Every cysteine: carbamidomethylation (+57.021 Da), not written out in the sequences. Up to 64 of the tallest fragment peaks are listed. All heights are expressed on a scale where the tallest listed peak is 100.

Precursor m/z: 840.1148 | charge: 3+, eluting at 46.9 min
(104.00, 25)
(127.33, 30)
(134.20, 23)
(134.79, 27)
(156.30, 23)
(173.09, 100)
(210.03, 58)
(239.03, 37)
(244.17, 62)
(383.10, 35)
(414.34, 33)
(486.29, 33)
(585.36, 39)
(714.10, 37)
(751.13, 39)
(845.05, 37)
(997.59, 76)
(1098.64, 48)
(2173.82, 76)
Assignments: 244.17 (y2), 486.29 (y4), 585.36 (y5), 997.59 (y9), 1098.64 (y10), 173.09 (b2)
Candidate: TAIDAAASVSSLMTTTEAIVVELPK [0.90]
Modifications: none
Elemental formula: C109H188N26O39S
Precursor mass error: -0.9 ppm
Explained intensity: 43%
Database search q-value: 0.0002
Protein: Chaperonin GroL, putative (ACA1_128510, L8GUV2)
Position in protein: 530-554
Observed mass: 2517.323 Da
Order not shown by the fragments: T1-A2, I3-T15, E17-V20, E22-L23, P24-K25

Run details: The specimen is from Acanthamoeba castellanii str. Neff. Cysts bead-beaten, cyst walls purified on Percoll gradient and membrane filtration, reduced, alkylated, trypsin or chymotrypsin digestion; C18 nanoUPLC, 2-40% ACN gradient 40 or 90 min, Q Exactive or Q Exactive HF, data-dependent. Conditions of this sample: strain: Neff; material: purified mature cyst walls. The protease here was trypsin.